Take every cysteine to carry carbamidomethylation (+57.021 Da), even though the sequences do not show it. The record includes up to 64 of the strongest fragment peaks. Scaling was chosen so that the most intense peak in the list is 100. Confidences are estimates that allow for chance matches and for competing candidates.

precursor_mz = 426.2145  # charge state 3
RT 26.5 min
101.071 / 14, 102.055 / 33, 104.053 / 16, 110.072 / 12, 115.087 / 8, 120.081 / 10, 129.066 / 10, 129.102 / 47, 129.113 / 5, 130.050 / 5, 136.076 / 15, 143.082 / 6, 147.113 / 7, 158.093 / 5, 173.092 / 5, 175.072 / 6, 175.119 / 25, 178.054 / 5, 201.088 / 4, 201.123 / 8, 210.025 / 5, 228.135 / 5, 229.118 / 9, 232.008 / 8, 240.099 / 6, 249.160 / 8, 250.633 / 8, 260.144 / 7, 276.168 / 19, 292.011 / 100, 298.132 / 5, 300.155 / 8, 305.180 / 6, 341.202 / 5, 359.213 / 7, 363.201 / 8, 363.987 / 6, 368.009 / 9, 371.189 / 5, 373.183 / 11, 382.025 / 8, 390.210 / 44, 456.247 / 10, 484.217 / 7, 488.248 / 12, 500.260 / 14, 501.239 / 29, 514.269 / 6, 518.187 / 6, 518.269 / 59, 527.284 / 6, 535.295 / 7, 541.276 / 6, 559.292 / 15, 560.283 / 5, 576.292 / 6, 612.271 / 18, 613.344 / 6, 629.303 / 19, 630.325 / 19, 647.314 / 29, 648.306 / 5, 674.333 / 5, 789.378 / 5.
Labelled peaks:
| m/z | ion |
|---|---|
| 175.119 | y(1) |
| 276.168 | y(2) |
| 390.210 | y(3) |
| 518.269 | y(4) |
| 647.314 | y(5) |
| 789.378 | y(7) |
| 260.144 | b(2) |
| 359.213 | b(3) |
| 488.248 | b(4) |
| 559.292 | b(5) |
| 630.325 | b(6) |
| 501.239 | b(9)(2+) |
| 158.093 | y(1)-17 |
| 373.183 | y(3)-17 |
| 500.260 | y(4)-18 |
| 250.633 | y(4)-18(2+) |
| 629.303 | y(5)-18 |
| 341.202 | b(3)-18 |
| 541.276 | b(5)-18 |
| 371.189 | b(7)-18(2+) |
| 115.087 | int AA-28 |
| 143.082 | int AA |
| 173.092 | int EA-28 |
| 201.088 | int EA |
| 201.123 | int VE-28 |
| 229.118 | int VE |
| 300.155 | int VEA |
| 101.071 | Imm-Q |
| 102.055 | Imm-E |
| 104.053 | Imm-M |
| 129.113 | Imm-R |
Interpretation: MKVEAAEQNTR - 99%
PTMs: none | Chemical formula: C51H89N17O19S | Mass error: -1.9 ppm | Order not fixed by the main ion series: M1-K2

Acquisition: Protease for the digest: trypsin. Data were collected with HCD fragmentation on Q Exactive.